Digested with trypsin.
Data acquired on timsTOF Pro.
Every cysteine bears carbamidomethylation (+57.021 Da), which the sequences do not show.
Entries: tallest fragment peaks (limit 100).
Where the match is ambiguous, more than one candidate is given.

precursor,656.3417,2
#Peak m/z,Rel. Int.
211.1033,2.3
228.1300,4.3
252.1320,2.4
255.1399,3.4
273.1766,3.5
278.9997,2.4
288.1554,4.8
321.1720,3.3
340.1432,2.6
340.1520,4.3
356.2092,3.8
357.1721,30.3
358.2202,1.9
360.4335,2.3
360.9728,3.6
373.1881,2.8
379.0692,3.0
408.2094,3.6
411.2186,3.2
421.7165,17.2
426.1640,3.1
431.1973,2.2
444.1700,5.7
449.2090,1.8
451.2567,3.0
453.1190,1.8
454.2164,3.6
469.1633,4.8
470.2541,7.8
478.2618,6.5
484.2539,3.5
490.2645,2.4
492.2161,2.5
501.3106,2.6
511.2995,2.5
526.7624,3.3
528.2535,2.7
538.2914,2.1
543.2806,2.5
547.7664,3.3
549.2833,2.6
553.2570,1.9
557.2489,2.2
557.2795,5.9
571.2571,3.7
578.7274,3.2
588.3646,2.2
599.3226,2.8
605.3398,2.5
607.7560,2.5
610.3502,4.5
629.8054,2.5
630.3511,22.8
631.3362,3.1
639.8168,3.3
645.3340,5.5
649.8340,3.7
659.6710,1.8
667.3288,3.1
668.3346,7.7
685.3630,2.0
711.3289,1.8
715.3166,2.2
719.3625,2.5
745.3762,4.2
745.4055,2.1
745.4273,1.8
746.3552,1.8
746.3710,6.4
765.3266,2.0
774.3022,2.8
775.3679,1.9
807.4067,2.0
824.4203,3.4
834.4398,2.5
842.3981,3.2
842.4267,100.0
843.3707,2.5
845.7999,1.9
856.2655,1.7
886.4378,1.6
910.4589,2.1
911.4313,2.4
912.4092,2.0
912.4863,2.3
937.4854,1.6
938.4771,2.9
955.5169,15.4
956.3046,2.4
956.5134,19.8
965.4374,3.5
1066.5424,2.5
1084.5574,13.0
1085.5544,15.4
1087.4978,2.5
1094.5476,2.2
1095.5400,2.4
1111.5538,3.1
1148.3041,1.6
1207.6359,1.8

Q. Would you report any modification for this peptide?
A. No.

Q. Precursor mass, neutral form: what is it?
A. 1310.669 Da; that is (m/z − 1.00728) times 2.

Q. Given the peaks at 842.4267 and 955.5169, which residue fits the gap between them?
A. Taking the difference yields 113.0902, in agreement with leucine or isoleucine (L/I), residue mass 113.0841.

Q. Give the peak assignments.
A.
mz,ion
501.3106,y4
630.3511,y5
745.3762,y6
373.1881,y6++
842.4267,y7
421.7165,y7++
955.5169,y8
478.2618,y8++
1084.5574,y9
599.3226,y10++
228.1300,b2
357.1721,b3
470.2541,b4
912.4092,b8
255.1399,y2-NH3
824.4203,y7-H2O
937.4854,y8-H2O
938.4771,y8-NH3
1066.5424,y9-H2O
211.1033,b2-NH3
340.1520,b3-NH3
1085.5544,y9 M+1

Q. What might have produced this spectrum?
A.
* NLELPDETKPR 0.99

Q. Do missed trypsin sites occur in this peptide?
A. Zero missed sites.

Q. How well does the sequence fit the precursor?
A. theoretical_mz=656.3488; error=-10.8 ppm.

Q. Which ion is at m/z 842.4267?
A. The ion y7 accounts for m/z 842.4267: the last 7 residues (PDETKPR), charge 1+.

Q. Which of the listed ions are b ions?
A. b2, b3, b4 and b8.